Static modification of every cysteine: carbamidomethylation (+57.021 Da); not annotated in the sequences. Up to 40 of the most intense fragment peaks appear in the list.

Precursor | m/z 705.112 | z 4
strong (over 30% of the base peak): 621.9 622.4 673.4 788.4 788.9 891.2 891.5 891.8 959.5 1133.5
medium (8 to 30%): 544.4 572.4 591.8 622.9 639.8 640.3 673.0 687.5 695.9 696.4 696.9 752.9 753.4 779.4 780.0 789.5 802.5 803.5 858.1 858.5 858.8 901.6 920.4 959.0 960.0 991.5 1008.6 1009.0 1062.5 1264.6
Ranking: {"SPMVGTFYRAPAPEAPPFVEEGQLVK": "high"}
Chemical formula: C130H197N31O37S; Theoretical neutral mass: 2816.4207 Da; Cleavages seen: 6 of 25; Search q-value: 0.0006; Neutral mass: 2816.419 Da; Order not shown by the fragments: S1-E14, P16-F18, G22-K26
Fragment matches: 544.4 [y5], 673.4 [y6 +E], 802.5 [y7 +E], 901.6 [y8 +V], 621.9 [y11^2 +PPF], 752.9 [b14^2], 788.4 [b15^2 +A], 1008.6 [b19^2], 779.4 [b15-H2O^2], 639.8 [b12^2 or y18-H2O^3], 959.0 [b18^2 or y18-H2O^2], 803.5 [y7 13C]

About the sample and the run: Taxon: Acidithiobacillus caldus. Part of a biomining project studying planktonic and mineral-attached (biofilm) cells of acidophilic bacteria during chalcopyrite bioleaching, alone or in combinations and inoculation orders. This dataset holds proteomes of planktonic Acidithiobacillus caldus cells. Proteolysis was carried out with trypsin. What were the spectra measured on? LTQ Orbitrap Elite. Fragment m/z values are accurate only to about 0.5.